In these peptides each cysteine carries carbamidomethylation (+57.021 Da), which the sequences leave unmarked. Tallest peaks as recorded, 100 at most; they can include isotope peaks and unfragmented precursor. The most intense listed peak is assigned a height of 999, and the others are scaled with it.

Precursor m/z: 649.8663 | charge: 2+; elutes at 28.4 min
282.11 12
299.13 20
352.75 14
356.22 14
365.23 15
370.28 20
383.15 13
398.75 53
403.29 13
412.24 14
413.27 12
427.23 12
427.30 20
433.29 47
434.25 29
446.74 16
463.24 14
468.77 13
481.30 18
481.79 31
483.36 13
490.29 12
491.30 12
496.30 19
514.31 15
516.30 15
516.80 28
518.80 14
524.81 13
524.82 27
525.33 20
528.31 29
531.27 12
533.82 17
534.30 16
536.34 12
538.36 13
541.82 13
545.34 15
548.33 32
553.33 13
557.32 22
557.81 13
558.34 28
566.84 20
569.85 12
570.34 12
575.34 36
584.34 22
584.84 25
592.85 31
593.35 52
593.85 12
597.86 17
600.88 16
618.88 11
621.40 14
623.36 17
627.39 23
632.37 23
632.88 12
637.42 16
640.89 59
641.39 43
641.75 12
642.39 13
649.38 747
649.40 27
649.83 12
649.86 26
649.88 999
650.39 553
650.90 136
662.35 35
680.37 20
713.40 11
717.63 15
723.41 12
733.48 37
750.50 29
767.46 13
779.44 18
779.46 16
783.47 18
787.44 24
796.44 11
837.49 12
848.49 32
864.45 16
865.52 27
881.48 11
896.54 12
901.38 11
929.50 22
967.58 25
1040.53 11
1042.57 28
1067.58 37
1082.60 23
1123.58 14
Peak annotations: y4 (434.25), y6 (662.35), y9 (929.50), y10 (1042.57), b3 (370.28), b4 (427.30), b6 (637.42), b7 (750.50), b8 (865.52), y5-H2O (531.27), prec-H2O 2+ (640.89)
Interpretation: QKIGPILDNSTL
Assignment confidence: 0.99
Lower-ranked matches: none found
Calculated monoisotopic mass: 1297.7242 Da
Precursor mass error: -4.7 ppm
Matched intensity: 7%
Cleavages seen: 6 of 11
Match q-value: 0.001
Source protein: Serine/threonine-protein phosphatase 2A 65 kDa regulatory subunit A alpha isoform (PPP2R1A, P30153)
Location: 545-556
Order not shown by the fragments: Q1-K2, P5-I6, N9-L12

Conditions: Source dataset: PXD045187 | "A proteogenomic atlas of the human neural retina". The biological source of the sample is Homo sapiens. Conditions of this sample: material: neural retina; clinical group: healthy (no visual impairment). Digestion of the proteins employed chymotrypsin. What were the spectra measured on? timsTOF Pro 2. Fragment m/z values are accurate only to about 0.5.